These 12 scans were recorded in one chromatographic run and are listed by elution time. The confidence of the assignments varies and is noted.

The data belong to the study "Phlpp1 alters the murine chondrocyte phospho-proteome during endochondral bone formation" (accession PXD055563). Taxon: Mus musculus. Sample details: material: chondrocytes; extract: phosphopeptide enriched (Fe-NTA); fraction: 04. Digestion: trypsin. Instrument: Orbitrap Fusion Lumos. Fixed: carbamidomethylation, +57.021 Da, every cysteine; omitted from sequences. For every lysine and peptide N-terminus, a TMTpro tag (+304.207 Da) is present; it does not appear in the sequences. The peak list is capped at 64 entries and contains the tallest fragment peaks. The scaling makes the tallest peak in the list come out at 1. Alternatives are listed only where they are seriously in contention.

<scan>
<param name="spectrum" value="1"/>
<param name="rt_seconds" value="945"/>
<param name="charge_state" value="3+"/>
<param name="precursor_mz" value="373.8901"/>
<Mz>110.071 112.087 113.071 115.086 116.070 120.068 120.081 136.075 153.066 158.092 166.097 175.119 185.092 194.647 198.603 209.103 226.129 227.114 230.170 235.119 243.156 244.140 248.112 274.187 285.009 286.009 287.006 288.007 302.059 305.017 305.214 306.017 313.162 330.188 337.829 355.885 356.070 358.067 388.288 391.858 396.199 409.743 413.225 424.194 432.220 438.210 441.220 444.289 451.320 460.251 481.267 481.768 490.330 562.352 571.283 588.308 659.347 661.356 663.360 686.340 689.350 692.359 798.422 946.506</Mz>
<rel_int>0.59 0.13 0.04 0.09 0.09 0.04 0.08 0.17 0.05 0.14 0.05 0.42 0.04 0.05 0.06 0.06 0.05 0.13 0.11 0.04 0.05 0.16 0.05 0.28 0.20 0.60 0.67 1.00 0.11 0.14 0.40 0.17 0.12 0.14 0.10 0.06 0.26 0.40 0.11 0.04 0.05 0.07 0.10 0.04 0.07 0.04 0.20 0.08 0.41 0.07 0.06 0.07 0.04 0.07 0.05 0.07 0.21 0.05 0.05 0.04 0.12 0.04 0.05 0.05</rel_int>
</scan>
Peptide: RAQGEVR - 90%
Molecular formula: C40[13C]7H83N15[15N]2O14; Calculated monoisotopic mass: 1118.6481 Da; Mass error: +0.3 ppm; Precursor neutral mass: 1118.648 Da; Order not shown by the fragments: G4-E5
Fragment matches:
y1 175.119
y2 274.187
y4 460.251
y5 588.308
y6 659.347
y1-NH3 158.092
y5-NH3 571.283
imm R-NH3 112.087
tag ion 305.214

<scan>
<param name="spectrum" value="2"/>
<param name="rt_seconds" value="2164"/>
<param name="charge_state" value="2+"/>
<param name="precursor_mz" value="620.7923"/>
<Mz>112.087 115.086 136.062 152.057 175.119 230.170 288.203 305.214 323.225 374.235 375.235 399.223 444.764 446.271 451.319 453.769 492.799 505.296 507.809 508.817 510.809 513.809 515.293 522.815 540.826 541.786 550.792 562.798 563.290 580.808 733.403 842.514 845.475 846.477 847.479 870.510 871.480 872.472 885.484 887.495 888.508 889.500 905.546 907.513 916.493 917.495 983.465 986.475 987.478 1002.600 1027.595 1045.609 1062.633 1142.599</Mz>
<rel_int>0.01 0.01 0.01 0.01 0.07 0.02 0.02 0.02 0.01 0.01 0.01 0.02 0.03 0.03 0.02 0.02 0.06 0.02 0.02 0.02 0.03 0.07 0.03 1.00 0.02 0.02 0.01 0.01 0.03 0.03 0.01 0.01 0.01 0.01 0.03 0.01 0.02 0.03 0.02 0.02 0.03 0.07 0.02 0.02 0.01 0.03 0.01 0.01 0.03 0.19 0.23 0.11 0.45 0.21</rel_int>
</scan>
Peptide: S(ph)RS(ph)ASLR - 90%
Molecular formula: C38[13C]7H84N14[15N]2O20P2; Calculated monoisotopic mass: 1239.5699 Da; Mass error: +0.2 ppm; Precursor neutral mass: 1239.570 Da; Order not shown by the fragments: S1-S3
Fragment matches:
y1 175.119
y2 288.203
y3 375.235
y4 446.271
y5-H3PO4 515.293
imm R-NH3 112.087
tag ion 305.214

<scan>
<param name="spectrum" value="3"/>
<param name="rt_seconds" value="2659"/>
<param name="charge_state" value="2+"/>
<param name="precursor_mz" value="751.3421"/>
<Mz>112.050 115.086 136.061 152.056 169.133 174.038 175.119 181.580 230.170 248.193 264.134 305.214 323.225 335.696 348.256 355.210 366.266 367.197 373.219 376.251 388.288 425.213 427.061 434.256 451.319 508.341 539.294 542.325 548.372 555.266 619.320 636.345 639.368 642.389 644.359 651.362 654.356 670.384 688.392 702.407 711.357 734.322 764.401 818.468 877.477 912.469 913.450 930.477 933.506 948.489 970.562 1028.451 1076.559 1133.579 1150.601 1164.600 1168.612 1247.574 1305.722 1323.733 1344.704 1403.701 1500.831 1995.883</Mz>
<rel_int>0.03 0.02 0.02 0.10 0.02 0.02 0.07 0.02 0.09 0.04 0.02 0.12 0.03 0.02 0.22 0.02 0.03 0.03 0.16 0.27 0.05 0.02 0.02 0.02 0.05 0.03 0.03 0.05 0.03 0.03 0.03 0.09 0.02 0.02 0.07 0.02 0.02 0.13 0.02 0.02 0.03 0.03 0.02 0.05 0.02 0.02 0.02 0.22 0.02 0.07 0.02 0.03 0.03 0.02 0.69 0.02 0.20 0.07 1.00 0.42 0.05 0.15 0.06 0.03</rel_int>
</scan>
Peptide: APS(ph)QPPS(ph)PTR - 99%
Molecular formula: C52[13C]7H99N15[15N]2O24P2; Calculated monoisotopic mass: 1500.6700 Da; Mass error: -0.2 ppm; Precursor neutral mass: 1500.670 Da; Order not shown by the fragments: P2-Q4, P5-S7, P8-T9
Fragment matches:
y1 175.119
y3 373.219
y6 734.322
b1 376.251
y3-H2O 355.210
y5-H3PO4 539.294
y6-H3PO4 636.345
y7-H3PO4 764.401
y9-H3PO4 1028.451
b3-H3PO4 542.325
b4-H3PO4 670.384
a1 348.256
tag ion 305.214

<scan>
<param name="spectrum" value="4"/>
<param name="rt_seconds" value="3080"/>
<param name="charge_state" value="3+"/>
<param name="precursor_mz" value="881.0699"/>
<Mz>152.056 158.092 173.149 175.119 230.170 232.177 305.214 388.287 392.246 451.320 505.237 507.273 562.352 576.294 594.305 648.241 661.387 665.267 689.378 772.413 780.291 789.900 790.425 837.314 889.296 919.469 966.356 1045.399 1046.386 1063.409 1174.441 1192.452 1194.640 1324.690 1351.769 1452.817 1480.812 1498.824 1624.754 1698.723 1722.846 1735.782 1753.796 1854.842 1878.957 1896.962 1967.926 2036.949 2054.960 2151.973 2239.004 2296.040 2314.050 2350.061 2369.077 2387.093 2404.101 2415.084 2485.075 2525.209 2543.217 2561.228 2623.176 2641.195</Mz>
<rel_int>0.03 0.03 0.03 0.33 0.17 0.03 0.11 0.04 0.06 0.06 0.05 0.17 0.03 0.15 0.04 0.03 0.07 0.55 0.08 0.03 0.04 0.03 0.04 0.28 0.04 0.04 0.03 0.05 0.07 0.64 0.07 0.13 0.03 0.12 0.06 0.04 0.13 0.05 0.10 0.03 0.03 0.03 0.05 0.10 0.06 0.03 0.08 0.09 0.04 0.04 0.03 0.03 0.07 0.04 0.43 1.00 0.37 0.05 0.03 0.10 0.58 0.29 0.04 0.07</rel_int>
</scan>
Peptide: SDS(ph)ITEKEPEGDCSQDR - 85%; else SDSIT(ph)EKEPEGDCSQDR - 15%
Molecular formula: C91[13C]14H172N25[15N]4O45PS; Calculated monoisotopic mass: 2640.1872 Da; Mass error: +0.3 ppm; Precursor neutral mass: 2640.188 Da; Order not shown by the fragments: S14-D16
Fragment matches (top candidate):
y1 175.119
y4 505.237
y5 665.267
y6 780.291
y7 837.314
y8 966.356
y9 1063.409
y10 1192.452
y11 1624.754
y12 1753.796
y13 1854.842
y14 1967.926
b1 392.246
b2 507.273
b8^2 789.900
y1-NH3 158.092
y5-NH3 648.241
y9-H2O 1045.399
y9-NH3 1046.386
y10-H2O 1174.441
y12-H2O 1735.782
y15-H3PO4 2036.949
y16-H3PO4 2151.973
b3-H3PO4 576.294
b4-H3PO4 689.378
b5-H3PO4 790.425
b6-H3PO4 919.469
b7-H3PO4 1351.769
b8-H3PO4 1480.812
b12-H3PO4 1878.957
precursor 2641.195
EK internal 562.352
tag ion 305.214

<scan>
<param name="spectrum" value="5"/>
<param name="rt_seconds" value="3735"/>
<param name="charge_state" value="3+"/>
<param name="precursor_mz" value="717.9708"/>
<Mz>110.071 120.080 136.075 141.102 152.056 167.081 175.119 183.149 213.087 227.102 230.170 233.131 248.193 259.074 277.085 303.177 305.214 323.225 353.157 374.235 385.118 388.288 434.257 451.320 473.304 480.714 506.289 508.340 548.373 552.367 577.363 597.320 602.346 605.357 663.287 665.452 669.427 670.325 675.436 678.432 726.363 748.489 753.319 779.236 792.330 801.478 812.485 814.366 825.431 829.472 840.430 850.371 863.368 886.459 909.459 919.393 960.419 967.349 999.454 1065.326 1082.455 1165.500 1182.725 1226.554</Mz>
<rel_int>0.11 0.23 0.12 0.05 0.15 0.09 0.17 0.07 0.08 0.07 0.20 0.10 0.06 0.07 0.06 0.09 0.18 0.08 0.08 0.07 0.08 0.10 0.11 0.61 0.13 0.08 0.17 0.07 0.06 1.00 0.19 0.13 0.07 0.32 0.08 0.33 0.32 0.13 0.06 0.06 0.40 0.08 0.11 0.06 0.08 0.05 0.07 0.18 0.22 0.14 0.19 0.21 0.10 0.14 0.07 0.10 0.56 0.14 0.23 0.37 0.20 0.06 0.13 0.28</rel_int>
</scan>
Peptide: EYEVM(ox)YS(ph)PSCETTR - 98%
Molecular formula: C81[13C]7H136N19[15N]2O35PS2; Calculated monoisotopic mass: 2150.8862 Da; Mass error: +2.0 ppm; Precursor neutral mass: 2150.891 Da; Order not shown by the fragments: M5-S7, S9-T13
Fragment matches:
y1 175.119
y6 753.319
y7 850.371
b1 434.257
b2 597.320
b3 726.363
b4 825.431
y8-H3PO4 919.393
y9-H3PO4 1082.455
imm Y 136.075
tag ion 305.214

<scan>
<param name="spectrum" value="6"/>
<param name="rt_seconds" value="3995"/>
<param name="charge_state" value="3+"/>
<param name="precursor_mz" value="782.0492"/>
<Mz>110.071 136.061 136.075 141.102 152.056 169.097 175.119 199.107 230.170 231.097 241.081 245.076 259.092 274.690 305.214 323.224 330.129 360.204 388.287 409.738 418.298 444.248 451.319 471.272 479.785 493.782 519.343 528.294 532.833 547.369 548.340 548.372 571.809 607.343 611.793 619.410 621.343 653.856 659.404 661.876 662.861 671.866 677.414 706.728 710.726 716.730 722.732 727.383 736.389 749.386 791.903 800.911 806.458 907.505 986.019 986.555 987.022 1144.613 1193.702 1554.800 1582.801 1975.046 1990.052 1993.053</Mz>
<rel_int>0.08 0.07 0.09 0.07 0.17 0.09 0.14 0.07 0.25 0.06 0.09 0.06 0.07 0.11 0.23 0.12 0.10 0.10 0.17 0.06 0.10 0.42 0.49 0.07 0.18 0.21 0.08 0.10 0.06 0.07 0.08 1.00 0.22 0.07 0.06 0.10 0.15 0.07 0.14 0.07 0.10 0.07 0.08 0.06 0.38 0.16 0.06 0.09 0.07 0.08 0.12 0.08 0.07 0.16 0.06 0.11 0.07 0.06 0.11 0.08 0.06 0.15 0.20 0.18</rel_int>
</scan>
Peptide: EREVS(ph)VS(ph)SVTEEPK - 55%; else EREVS(ph)VSS(ph)VTEEPK - 45%
Precursor neutral mass: 2343.126 Da
Fragment matches (top candidate):
y1 451.319
y2 548.372
y2^2 274.690
y3 677.414
y4 806.458
y5 907.505
b3^2 360.204
b4^2 409.738
y3-H2O 659.404
b5-H3PO4^2 444.248
b6-H3PO4 986.555
b6-H3PO4^2 493.782
precursor-H3PO4^3 749.386
tag ion 305.214

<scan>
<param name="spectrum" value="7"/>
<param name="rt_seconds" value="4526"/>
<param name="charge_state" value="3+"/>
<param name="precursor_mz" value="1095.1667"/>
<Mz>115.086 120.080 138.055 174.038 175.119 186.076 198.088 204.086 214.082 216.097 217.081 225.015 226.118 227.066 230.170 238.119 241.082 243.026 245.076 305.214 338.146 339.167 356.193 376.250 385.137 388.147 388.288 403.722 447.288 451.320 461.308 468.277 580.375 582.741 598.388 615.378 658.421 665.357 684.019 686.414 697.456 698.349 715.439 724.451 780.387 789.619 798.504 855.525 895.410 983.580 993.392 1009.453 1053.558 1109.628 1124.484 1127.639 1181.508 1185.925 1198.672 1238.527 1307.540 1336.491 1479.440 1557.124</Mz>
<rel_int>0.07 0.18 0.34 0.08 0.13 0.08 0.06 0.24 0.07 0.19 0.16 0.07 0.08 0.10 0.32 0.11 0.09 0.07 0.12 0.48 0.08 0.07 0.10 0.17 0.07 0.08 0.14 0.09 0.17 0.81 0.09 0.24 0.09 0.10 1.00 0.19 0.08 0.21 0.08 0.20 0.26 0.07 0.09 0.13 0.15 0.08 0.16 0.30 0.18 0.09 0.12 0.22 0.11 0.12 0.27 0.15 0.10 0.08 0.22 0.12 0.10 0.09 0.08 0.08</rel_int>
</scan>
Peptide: YS(ph)QDDNDGGSSSSGASSVAGSQGTVFK - 99%
Molecular formula: C120[13C]14H210N33[15N]4O56P; Calculated monoisotopic mass: 3282.4811 Da; Mass error: -0.9 ppm; Precursor neutral mass: 3282.478 Da; Order not shown by the fragments: S2-D5, N6-G9, S10-V18, G20-S21
Fragment matches:
y1 451.320
y2 598.388
y3 697.456
y4 798.504
y5 855.525
y6 983.580
y8 1127.639
y9 1198.672
b1 468.277
b5 993.392
b9 1336.491
y2-H2O 580.375
y8-H2O 1109.628
b3-H3PO4 665.357
b4-H3PO4 780.387
b5-H3PO4 895.410
b6-H3PO4 1009.453
b7-H3PO4 1124.484
b8-H3PO4 1181.508
b9-H3PO4 1238.527
SQ-H2O internal 198.088
SQ internal 216.097
imm F 120.080
tag ion 305.214

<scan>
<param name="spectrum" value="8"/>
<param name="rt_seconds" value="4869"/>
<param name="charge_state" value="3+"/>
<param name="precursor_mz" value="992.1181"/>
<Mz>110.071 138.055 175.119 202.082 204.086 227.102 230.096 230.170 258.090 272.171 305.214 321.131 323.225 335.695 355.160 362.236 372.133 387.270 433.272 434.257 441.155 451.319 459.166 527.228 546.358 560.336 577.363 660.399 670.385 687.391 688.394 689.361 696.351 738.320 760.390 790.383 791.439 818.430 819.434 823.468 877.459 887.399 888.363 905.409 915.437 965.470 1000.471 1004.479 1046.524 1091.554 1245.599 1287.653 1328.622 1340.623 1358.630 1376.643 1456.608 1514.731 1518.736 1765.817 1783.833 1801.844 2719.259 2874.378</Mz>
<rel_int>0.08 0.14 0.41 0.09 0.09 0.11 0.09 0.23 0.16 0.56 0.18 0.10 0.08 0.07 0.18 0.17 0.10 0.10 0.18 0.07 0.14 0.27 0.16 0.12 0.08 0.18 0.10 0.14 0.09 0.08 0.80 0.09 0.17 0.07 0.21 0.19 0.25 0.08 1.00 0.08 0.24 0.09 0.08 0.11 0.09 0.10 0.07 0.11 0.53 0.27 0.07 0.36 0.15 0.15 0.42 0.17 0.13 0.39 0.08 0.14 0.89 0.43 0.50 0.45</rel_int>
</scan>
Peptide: GPTQMPCNSLQPEQVDSFQSS(ph)PR - 60%; else GPTQMPCNSLQPEQVDSFQS(ph)SPR - 15%; else GPTQMPCNSLQPEQVDS(ph)FQSSPR - 10%
Precursor neutral mass: 2973.332 Da
Fragment matches (top candidate):
y1 175.119
y2 272.171
y7 888.363
y12 1456.608
b1 362.236
b3 560.336
b4 688.394
b5 819.434
b11 1518.736
y7-H3PO4 790.383
y8-H3PO4 905.409
y9-H3PO4 1004.479
y12-H3PO4 1358.630
b4-H2O 670.385
a4 660.399
a5 791.439
QPE internal 355.160
PCN internal 372.133
PCNS internal 459.166
tag ion 305.214

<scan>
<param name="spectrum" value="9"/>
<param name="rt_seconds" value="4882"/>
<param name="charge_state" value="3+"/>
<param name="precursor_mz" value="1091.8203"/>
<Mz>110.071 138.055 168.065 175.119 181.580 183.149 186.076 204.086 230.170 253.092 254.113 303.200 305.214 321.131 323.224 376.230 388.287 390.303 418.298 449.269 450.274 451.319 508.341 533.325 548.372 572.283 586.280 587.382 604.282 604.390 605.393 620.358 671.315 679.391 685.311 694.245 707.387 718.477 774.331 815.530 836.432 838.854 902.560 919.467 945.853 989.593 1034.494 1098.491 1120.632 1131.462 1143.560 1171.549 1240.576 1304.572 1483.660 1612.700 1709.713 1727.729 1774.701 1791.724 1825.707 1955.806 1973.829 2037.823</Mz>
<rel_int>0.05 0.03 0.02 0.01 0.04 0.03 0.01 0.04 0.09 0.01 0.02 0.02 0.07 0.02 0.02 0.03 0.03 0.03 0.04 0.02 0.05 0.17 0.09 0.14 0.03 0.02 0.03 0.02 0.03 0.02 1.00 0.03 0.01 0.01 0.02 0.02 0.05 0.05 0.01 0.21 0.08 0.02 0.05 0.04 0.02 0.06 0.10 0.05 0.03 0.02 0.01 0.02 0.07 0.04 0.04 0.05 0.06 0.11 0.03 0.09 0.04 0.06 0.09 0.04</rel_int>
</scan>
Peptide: LDSSEM(ox)DHS(ph)ENEDYTMSSPLPGK - 99%
Molecular formula: C121[13C]14H212N29[15N]4O54PS2; Calculated monoisotopic mass: 3272.4388 Da; Mass error: +0.1 ppm; Precursor neutral mass: 3272.439 Da; Order not shown by the fragments: M6-D7, H8-T15
Fragment matches:
y1 451.319
y2 508.341
y3 605.393
y3^2 303.200
y4 718.477
y5 815.530
y6 902.560
y7 989.593
y8 1120.632
b1 418.298
b2 533.325
b3 620.358
b4 707.387
b5 836.432
b7 1098.491
y3-H2O 587.382
b6-CH4SO 919.467
b7-CH4SO 1034.494
b8-CH4SO 1171.549
b9-H3PO4 1304.572
b11-H3PO4^2 774.331
b12-H3PO4^2 838.854
b13-H3PO4 1791.724
b13-CH4SO 1825.707
a1 390.303
a4 679.391
DH internal 253.092
imm H 110.071
tag ion 305.214

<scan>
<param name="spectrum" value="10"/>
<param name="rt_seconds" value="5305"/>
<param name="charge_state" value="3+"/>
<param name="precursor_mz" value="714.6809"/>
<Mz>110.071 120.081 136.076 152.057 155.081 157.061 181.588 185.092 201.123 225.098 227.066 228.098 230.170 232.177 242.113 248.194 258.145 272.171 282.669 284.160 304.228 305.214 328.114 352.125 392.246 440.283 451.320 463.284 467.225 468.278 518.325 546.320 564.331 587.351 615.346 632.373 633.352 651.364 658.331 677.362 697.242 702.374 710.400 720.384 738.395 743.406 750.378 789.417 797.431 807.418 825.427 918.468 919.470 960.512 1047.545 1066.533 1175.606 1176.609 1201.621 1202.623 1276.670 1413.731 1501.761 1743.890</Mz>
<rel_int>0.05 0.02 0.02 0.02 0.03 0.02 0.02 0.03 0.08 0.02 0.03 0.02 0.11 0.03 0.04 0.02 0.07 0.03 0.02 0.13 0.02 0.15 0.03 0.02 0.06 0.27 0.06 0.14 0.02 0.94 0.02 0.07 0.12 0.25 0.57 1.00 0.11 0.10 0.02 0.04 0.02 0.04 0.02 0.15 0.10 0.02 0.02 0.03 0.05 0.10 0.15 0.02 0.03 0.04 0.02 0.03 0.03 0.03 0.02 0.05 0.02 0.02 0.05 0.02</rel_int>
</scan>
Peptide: SATSSSPGSPIHS(ph)LETSL - 65%; else SATSSSPGSPLHSLET(ph)SL - 20%; else SATSSSPGSPIHSLETS(ph)L - 10%
Precursor neutral mass: 2141.021 Da
Fragment matches (top candidate):
b1 392.246
b2 463.284
b3 564.331
b4 651.364
b5 738.395
b6 825.427
b9 1066.533
b11 1276.670
b12 1413.731
y2-H2O 201.123
b3-H2O 546.320
b4-H2O 633.352
b5-H2O 720.384
b6-H2O 807.418
a5 710.400
a6 797.431
SPG internal 242.113
imm H 110.071
tag ion 305.214

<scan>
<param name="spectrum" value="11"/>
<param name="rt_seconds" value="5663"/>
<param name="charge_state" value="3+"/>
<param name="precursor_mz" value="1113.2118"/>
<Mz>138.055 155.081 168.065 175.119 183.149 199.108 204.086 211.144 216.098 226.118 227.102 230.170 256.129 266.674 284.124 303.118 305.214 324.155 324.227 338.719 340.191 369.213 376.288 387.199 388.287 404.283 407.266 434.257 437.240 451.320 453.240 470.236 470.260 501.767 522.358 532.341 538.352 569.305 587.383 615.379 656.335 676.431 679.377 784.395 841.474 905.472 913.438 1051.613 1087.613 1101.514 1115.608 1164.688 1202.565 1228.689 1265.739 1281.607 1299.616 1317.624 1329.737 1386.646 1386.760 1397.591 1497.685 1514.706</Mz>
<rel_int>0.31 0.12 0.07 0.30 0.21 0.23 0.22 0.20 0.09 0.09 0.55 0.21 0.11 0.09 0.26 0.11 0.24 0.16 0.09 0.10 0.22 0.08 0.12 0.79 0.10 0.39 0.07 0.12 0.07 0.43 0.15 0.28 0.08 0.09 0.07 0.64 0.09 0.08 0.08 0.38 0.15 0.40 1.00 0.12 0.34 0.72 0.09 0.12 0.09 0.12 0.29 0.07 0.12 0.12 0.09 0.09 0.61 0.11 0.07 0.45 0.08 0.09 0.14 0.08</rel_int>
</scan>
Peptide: VQM(ox)PEPLLTGPEIQSPTSTEQSVT(ph)PDR - 99%
Molecular formula: C133[13C]7H231N34[15N]2O53PS; Calculated monoisotopic mass: 3336.6121 Da; Mass error: +0.4 ppm; Precursor neutral mass: 3336.614 Da; Order not shown by the fragments: P6-L7, P11-S15, P16-T24, P25-D26
Fragment matches:
y1 175.119
y3 387.199
y12 1397.591
y23^2 1281.607
b1 404.283
b2 532.341
b3 679.377
b5 905.472
b7 1115.608
b8 1228.689
b9 1329.737
b10 1386.760
y4-H3PO4 470.236
y5-H3PO4 569.305
y6-H3PO4 656.335
y7-H3PO4 784.395
y8-H3PO4 913.438
y10-H3PO4 1101.514
y11-H3PO4 1202.565
y12-H3PO4 1299.616
y13-H3PO4 1386.646
y14-H3PO4 1514.706
b3-CH4SO 615.379
b5-CH4SO 841.474
b7-CH4SO 1051.613
b8-CH4SO 1164.688
b9-CH4SO 1265.739
a1 376.288
a7 1087.613
GP internal 155.081
PL-CO internal 183.149
PT internal 199.108
PL internal 211.144
QS internal 216.098
PE internal 227.102
TGP internal 256.129
GPE internal 284.124
PEP internal 324.155
PLL internal 324.227
LTGP internal 369.213
PEPL internal 437.240
tag ion 305.214

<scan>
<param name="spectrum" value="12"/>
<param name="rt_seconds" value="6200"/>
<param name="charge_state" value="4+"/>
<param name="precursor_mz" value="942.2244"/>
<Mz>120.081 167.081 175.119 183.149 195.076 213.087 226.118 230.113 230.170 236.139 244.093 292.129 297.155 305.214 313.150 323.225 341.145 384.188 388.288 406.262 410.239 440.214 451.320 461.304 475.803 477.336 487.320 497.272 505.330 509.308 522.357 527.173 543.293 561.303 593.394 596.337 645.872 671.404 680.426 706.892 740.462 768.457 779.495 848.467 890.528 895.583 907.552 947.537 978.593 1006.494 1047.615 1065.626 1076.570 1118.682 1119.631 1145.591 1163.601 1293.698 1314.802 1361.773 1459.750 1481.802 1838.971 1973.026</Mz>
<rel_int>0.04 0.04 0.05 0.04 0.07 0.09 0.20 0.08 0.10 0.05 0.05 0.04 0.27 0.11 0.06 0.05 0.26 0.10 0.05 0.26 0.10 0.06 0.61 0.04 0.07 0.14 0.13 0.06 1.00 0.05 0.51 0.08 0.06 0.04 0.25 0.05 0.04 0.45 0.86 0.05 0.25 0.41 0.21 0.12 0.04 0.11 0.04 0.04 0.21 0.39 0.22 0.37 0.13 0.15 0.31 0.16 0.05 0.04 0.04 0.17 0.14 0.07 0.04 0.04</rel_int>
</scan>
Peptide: TVPS(ph)PPISPQALVEGENDEQSSPDQVSAAK - 99%
Molecular formula: C146[13C]14H260N37[15N]4O60P; Calculated monoisotopic mass: 3764.8643 Da; Mass error: +1.1 ppm; Precursor neutral mass: 3764.868 Da; Order not shown by the fragments: P3-I7, P9-A11, L12-Q20, P23-D24
Fragment matches:
y1 451.320
y2 522.357
y3 593.394
y4 680.426
y5 779.495
y6 907.552
y8 1119.631
y10 1293.698
b1 406.262
b2 505.330
b7 1076.570
b8 1163.601
b11 1459.750
y6-NH3 890.528
b2-H2O 487.320
b4-H3PO4 671.404
b5-H3PO4 768.457
b7-H3PO4 978.593
b8-H3PO4 1065.626
b8-H2O 1145.591
b11-H3PO4 1361.773
a2 477.336
PD internal 213.087
PQ internal 226.118
SAA internal 230.113
EN internal 244.093
PQA internal 297.155
SPQ internal 313.150
PDQ internal 341.145
SPQA internal 384.188
PQAL internal 410.239
PDQV internal 440.214
PQALV internal 509.308
tag ion 305.214